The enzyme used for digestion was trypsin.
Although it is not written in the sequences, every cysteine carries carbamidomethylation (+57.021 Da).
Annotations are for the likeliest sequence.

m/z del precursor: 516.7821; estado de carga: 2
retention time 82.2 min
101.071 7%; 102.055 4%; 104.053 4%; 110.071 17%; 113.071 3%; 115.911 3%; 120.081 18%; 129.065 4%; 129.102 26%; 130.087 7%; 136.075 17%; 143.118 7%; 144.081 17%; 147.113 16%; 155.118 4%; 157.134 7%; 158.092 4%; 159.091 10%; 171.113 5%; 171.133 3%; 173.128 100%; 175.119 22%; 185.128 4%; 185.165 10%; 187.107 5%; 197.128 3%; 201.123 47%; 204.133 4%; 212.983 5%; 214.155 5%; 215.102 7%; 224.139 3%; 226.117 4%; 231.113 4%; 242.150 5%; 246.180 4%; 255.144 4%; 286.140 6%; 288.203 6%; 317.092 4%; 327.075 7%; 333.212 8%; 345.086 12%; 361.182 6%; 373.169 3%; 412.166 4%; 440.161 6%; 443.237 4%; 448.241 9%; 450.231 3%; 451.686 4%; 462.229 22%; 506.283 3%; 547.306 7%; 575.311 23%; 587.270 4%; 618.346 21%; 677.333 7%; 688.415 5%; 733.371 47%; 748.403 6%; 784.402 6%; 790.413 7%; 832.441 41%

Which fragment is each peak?
y1-H2O at 129.102; y1-NH3 at 130.087; int. AV-CO at 143.118; y1 at 147.113; int. AV at 171.113; a2 at 173.128; int. SV at 187.107; b2 at 201.123; int. VD at 215.102; y2 at 246.180; int. VDA at 286.140; y3 at 333.212; int. AVDS at 373.169; y4 at 448.241; y5 at 547.306; y6 at 618.346; y7 at 733.371; y8 at 832.441

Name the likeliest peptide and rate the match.
SLVDAVDSVK - firm